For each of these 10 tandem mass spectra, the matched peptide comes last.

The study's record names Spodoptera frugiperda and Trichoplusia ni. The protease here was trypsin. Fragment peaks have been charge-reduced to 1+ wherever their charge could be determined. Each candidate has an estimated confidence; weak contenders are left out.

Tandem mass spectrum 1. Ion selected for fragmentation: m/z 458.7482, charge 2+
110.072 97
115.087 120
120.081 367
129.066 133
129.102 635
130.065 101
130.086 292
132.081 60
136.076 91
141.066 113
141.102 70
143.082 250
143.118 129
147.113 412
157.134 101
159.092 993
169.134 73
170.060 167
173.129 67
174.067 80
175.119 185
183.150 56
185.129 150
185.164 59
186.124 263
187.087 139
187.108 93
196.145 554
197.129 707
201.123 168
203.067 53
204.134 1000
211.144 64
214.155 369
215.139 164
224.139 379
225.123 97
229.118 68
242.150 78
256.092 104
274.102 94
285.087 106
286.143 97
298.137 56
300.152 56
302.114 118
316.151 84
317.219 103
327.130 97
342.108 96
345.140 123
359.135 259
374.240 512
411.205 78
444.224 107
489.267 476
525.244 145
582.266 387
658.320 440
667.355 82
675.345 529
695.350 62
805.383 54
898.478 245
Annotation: 129.102 is y1-H2O | 130.086 is y1-NH3 | 147.113 is y1 | 159.092 is imm(W) | 186.124 is y2-H2O | 187.108 is y2-NH3 | 204.134 is y2 | 214.155 is a2 | 224.139 is b2-H2O | 225.123 is b2-NH3 | 242.150 is b2 | 302.114 is internal WD | 317.219 is y3 | 359.135 is internal WDG | 374.240 is y4 | 411.205 is b3-NH3 | 489.267 is y5 | 525.244 is b4-H2O | 582.266 is b5-H2O | 658.320 is y6-NH3 | 675.345 is y6 | 695.350 is b6-H2O
First choice: QLWDGIGK
ID confidence: 99%
Error: +0.5 ppm
Order not shown by the fragments: Q1-L2

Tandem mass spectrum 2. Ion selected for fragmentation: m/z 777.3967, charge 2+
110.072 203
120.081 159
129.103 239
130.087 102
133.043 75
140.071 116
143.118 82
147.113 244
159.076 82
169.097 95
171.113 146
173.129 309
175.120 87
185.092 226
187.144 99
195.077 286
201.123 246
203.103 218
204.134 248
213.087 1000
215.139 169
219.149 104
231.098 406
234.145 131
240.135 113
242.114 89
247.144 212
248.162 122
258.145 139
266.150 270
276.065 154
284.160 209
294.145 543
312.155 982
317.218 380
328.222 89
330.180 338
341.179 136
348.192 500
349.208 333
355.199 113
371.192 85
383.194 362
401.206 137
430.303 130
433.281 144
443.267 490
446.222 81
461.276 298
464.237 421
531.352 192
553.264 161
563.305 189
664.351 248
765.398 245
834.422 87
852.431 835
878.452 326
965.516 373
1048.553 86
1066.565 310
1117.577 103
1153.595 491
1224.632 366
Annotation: 129.103 is y1-H2O | 130.087 is y1-NH3 | 143.118 is internal VA-CO | 147.113 is y1 | 159.076 is internal AS | 171.113 is internal VA | 173.129 is internal TV-CO | 187.144 is internal TI-CO | 201.123 is internal TV | 203.103 is a2 | 213.087 is b2-H2O | 215.139 is internal TI | 231.098 is b2 | 240.135 is internal VAS-H2O | 248.162 is y2 | 258.145 is internal VAS | 312.155 is b3-H2O | 349.208 is y3 | 383.194 is b4-H2O | 401.206 is b4 | 446.222 is y4-H2O | 464.237 is y4 | 563.305 is y5 | 664.351 is y6 | 765.398 is y7 | 834.422 is y8-H2O | 852.431 is y8 | 965.516 is y9 | 1048.553 is y10-H2O | 1066.565 is y10 | 1153.595 is y11 | 1224.632 is y12
First choice: ETVASTISTTVDTTK
ID confidence: 99%
Error: -2.8 ppm
Order not shown by the fragments: E1-T2

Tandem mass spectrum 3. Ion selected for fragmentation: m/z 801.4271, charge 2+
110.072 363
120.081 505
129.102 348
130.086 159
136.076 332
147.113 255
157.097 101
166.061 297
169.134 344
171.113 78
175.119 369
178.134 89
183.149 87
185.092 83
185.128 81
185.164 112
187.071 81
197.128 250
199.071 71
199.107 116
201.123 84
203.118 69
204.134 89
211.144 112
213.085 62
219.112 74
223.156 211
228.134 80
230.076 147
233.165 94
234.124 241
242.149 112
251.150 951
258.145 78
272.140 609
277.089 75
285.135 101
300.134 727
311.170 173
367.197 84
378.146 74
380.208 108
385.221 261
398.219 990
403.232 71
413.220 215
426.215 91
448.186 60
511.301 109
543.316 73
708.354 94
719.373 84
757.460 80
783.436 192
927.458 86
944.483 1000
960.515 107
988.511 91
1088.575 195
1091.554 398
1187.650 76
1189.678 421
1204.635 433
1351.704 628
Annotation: 110.072 is imm(H) | 120.081 is imm(F) | 175.119 is y1 | 219.112 is internal AF | 223.156 is a2 | 251.150 is b2 | 285.135 is internal HF | 380.208 is b3-H2O | 385.221 is y3-H2O | 398.219 is b3 | 403.232 is y3 | 413.220 is internal FPPA | 511.301 is b4 | 927.458 is y8-NH3 | 944.483 is y8 | 1091.554 is y9 | 1204.635 is y10 | 1351.704 is y11
First choice: LHFLFPPAFEVER
ID confidence: 99%
Error: -0.3 ppm
Protein: Nucleoporin 88 (LOC118275097, A0A9R0DT70)
Taxon: Spodoptera frugiperda
Order not shown by the fragments: L1-H2, P6-E10, V11-E12

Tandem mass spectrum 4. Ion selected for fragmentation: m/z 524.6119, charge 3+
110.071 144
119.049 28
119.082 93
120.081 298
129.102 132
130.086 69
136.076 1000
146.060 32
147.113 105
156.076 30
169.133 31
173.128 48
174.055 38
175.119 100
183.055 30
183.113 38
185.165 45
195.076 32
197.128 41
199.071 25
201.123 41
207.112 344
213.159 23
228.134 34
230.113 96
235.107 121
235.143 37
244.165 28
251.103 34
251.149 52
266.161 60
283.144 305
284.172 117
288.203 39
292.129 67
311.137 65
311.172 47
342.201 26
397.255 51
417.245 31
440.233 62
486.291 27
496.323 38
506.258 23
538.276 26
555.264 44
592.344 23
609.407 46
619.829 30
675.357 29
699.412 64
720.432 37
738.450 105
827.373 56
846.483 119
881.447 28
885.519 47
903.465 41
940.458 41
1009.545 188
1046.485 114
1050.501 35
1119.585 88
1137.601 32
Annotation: 120.081 is imm(F) | 129.102 is y1-H2O | 130.086 is y1-NH3 | 136.076 is imm(Y) | 147.113 is y1 | 173.128 is internal VT-CO | 183.113 is internal VT-H2O | 201.123 is internal VT | 207.112 is a2 | 230.113 is internal TQ | 235.107 is b2 | 283.144 is internal YF-CO | 292.129 is internal QY | 311.137 is internal YF | 486.291 is y4 | 619.829 is y10(2+) | 699.412 is y6 | 846.483 is y7 | 1009.545 is y8 | 1119.585 is y9-H2O | 1137.601 is y9
First choice: AYVTQYFGRPLEK
ID confidence: 99%
Error: -0.3 ppm
Order not shown by the fragments: A1-Y2, G8-R9, P10-E12

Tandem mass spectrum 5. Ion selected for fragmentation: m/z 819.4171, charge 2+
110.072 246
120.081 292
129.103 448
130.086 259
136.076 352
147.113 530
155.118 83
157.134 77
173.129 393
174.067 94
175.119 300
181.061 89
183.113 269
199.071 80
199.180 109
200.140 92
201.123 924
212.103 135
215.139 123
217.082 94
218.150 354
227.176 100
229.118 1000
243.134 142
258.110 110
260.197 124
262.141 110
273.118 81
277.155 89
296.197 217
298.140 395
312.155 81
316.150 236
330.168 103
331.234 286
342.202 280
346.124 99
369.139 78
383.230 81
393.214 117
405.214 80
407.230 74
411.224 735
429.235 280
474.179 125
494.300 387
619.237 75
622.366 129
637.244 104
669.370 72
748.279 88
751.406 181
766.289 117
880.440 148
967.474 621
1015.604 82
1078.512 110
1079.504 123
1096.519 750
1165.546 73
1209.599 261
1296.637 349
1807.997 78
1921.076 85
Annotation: 129.103 is y1-H2O | 130.086 is y1-NH3 | 136.076 is imm(Y) | 147.113 is y1 | 199.071 is internal ES-H2O | 200.140 is y2-H2O | 201.123 is a2 | 215.139 is internal IE-CO | 217.082 is internal ES | 218.150 is y2 | 229.118 is b2 | 243.134 is internal IE | 258.110 is internal EQ | 277.155 is internal YL | 298.140 is internal DLS-H2O | 312.155 is internal SIE-H2O | 316.150 is internal DLS | 330.168 is internal SIE | 331.234 is y3 | 342.202 is b3 | 346.124 is internal ESE | 405.214 is internal QYL | 411.224 is b4-H2O | 429.235 is b4 | 494.300 is y4 | 751.406 is y6 | 880.440 is y7 | 967.474 is y8 | 1078.512 is y9-H2O | 1096.519 is y9 | 1209.599 is y10 | 1296.637 is y11
First choice: LDLSIESEEQYLAK
ID confidence: 99%
Error: +0.0 ppm
Order not shown by the fragments: L1-D2, E9-Q10

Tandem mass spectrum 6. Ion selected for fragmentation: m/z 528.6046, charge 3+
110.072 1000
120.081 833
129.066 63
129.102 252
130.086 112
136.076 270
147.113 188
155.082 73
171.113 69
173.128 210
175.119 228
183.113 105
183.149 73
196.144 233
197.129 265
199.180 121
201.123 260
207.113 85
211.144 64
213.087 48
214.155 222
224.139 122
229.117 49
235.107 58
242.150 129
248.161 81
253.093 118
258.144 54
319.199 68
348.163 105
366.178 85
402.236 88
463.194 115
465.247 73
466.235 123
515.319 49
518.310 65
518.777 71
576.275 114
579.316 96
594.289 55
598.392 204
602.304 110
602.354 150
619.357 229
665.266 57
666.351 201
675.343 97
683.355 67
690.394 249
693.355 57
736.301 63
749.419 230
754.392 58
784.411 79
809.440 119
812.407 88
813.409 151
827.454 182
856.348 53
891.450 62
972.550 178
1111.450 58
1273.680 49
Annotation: 110.072 is imm(H) | 120.081 is imm(F) | 175.119 is y1 | 201.123 is a2 | 229.117 is b2 | 348.163 is b3-H2O | 366.178 is b3 | 463.194 is b4-H2O | 465.247 is internal VHDL | 518.310 is y4-CH4SO | 576.275 is b5-H2O | 594.289 is b5 | 619.357 is y5-CH4SO | 675.343 is b6-H2O | 683.355 is y5 | 690.394 is y6-CH4SO | 693.355 is b6 | 754.392 is y6 | 812.407 is b7-H2O | 827.454 is y7-CH4SO | 891.450 is y7
First choice: EVHDLVHATLFM[Oxidation]R
ID confidence: 99%
Error: -0.4 ppm
Order not shown by the fragments: E1-V2, D4-L5, T9-M12

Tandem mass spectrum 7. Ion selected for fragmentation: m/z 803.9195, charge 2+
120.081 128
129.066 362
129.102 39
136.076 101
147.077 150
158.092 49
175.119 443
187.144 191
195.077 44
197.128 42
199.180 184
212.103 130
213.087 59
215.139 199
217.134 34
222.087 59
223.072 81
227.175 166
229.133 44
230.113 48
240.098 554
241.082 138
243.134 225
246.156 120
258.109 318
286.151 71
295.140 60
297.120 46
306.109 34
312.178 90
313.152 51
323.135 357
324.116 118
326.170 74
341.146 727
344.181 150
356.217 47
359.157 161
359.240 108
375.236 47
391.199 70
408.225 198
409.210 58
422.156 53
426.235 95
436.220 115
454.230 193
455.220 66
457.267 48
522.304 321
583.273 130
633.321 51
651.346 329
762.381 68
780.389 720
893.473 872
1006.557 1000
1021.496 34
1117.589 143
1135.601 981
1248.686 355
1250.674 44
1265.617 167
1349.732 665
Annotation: 136.076 is imm(Y) | 158.092 is y1-NH3 | 175.119 is y1 | 187.144 is internal TL-CO | 197.128 is internal TL-H2O | 199.180 is internal LI-CO | 215.139 is internal TL | 227.175 is internal LI | 229.133 is y2-NH3 | 230.113 is a2 | 240.098 is b2-H2O | 241.082 is b2-NH3 | 243.134 is internal LE | 246.156 is y2 | 258.109 is b2 | 326.170 is internal TLE-H2O | 341.146 is b3-H2O | 344.181 is internal TLE | 356.217 is internal LEL | 359.157 is b3 | 359.240 is y3 | 422.156 is internal EEY | 454.230 is b4-H2O | 457.267 is internal TLEL | 522.304 is y4 | 583.273 is b5-H2O | 651.346 is y5 | 762.381 is y6-H2O | 780.389 is y6 | 893.473 is y7 | 1006.557 is y8 | 1117.589 is y9-H2O | 1135.601 is y9 | 1248.686 is y10 | 1349.732 is y11
First choice: EQTLELIEEYLAR
ID confidence: 99%
Error: -0.3 ppm
Order not shown by the fragments: E1-Q2

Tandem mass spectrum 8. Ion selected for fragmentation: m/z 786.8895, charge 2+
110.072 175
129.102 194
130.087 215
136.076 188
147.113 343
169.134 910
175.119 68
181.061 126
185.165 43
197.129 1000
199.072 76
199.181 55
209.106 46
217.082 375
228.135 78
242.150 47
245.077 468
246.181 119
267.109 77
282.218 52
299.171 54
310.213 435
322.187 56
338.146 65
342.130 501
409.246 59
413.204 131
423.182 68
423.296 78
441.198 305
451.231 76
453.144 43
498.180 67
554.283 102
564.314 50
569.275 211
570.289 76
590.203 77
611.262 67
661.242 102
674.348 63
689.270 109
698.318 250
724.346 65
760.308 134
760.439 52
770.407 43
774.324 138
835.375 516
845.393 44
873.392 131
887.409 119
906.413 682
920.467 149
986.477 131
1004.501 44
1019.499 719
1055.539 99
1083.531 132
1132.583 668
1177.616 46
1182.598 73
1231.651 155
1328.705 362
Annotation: 110.072 is imm(H) | 129.102 is y1-H2O | 130.087 is y1-NH3 | 136.076 is imm(Y) | 147.113 is y1 | 169.134 is internal PV-CO | 197.129 is internal PV | 217.082 is a2 | 245.077 is b2 | 246.181 is y2 | 267.109 is internal HE | 310.213 is internal PVI | 322.187 is internal LAH | 338.146 is internal AHE | 342.130 is b3 | 409.246 is y3 | 413.204 is a4 | 423.296 is internal PVIL | 441.198 is b4 | 451.231 is internal LAHE | 453.144 is internal EC[Carbamidomethyl]Y | 498.180 is internal AHEC[Carbamidomethyl] | 554.283 is b5 | 569.275 is y4 | 590.203 is internal HEC[Carbamidomethyl]Y | 698.318 is y5 | 835.375 is y6 | 906.413 is y7 | 1004.501 is b9 | 1019.499 is y8 | 1132.583 is y9 | 1231.651 is y10 | 1328.705 is y11
First choice: DEPVILAHEC[Carbamidomethyl]YVK
ID confidence: 99%
Error: -0.6 ppm
Order not shown by the fragments: D1-E2

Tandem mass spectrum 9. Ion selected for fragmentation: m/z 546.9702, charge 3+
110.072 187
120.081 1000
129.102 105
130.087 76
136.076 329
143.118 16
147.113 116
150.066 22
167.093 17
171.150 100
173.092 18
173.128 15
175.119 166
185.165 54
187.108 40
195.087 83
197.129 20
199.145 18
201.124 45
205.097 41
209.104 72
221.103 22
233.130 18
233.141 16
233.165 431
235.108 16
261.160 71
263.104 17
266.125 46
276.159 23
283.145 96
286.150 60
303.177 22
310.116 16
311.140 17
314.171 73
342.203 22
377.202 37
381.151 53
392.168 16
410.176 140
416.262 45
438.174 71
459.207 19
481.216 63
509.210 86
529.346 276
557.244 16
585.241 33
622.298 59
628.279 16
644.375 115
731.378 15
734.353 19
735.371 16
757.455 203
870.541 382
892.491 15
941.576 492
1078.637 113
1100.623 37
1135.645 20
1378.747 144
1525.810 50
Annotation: 110.072 is imm(H) | 120.081 is imm(F) | 167.093 is internal GH-CO | 175.119 is y1 | 195.087 is internal GH | 205.097 is internal FG | 209.104 is internal HA | 233.165 is a2 | 261.160 is b2 | 266.125 is internal GHA | 286.150 is y2-NH3 | 303.177 is y2 | 310.116 is internal DGH | 342.203 is internal LID | 381.151 is internal ADGH | 416.262 is y3 | 529.346 is y4 | 644.375 is y5 | 757.455 is y6 | 870.541 is y7 | 941.576 is y8 | 1078.637 is y9 | 1378.747 is y13 | 1525.810 is y14
First choice: LFGADGHALIDLLQR
ID confidence: 99%
Error: -0.1 ppm
Order not shown by the fragments: G3-G6

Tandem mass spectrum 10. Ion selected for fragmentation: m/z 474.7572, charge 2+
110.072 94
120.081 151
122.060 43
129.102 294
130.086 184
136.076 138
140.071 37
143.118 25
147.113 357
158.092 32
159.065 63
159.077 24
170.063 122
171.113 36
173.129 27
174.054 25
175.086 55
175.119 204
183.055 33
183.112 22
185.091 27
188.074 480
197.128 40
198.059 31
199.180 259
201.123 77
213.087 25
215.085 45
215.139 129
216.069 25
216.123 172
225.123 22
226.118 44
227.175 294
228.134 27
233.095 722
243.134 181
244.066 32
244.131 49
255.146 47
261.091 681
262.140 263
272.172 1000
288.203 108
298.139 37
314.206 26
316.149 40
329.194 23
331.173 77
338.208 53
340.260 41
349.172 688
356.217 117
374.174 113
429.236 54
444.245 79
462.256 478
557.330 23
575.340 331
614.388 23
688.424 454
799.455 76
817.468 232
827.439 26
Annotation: 129.102 is y1-H2O | 130.086 is y1-NH3 | 147.113 is y1 | 173.129 is internal LS-CO | 183.112 is internal LS-H2O | 199.180 is internal LL-CO | 201.123 is internal LS | 215.139 is internal EL-CO | 225.123 is internal EL-H2O | 227.175 is internal LL | 233.095 is a2 | 243.134 is internal EL | 244.131 is y2-H2O | 261.091 is b2 | 262.140 is y2 | 298.139 is internal LSD-H2O | 314.206 is internal LLS | 316.149 is internal LSD | 338.208 is internal ELL-H2O | 340.260 is internal LLL | 349.172 is y3 | 356.217 is internal ELL | 374.174 is b3 | 429.236 is internal LLSD | 444.245 is y4-H2O | 462.256 is y4 | 557.330 is y5-H2O | 575.340 is y5 | 688.424 is y6 | 799.455 is y7-H2O | 817.468 is y7
First choice: MELLLSDK
ID confidence: 99%
Error: +0.1 ppm
Order not shown by the fragments: none